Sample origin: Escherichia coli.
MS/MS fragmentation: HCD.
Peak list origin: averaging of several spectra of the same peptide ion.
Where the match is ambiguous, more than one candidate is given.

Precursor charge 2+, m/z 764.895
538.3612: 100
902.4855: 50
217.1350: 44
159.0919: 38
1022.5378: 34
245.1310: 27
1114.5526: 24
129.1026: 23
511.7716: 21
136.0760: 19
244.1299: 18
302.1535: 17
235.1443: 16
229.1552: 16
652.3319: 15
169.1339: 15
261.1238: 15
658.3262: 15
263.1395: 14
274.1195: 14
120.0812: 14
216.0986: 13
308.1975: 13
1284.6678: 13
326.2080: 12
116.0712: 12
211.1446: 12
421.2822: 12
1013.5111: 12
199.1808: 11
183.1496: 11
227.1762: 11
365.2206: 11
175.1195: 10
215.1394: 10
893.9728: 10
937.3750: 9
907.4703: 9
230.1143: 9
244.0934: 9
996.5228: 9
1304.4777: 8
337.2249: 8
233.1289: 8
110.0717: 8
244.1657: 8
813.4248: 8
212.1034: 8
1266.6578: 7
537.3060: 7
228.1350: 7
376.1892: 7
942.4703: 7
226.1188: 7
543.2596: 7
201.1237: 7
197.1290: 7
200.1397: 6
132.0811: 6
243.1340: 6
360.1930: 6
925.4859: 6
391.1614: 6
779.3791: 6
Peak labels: {"y1": 175.1195, "y7": 813.4248, "y8": 942.4703, "y9": 1013.5111, "y10": 1114.5526, "y12": 1284.6678, "b2": 245.1310, "b3": 302.1535, "y12-H2O": 1266.6578, "a2": 217.1350, "immonium F": 120.0812, "immonium Y": 136.0760}
Candidate: LMGITAETYGFGIR - 0.99
Modifications: none
Elemental formula: C69H109N17O20S
Monoisotopic mass: 1527.7755 Da
Bond coverage: 7 of 13
Residues whose order the peaks leave open: L1-M2, T8-I13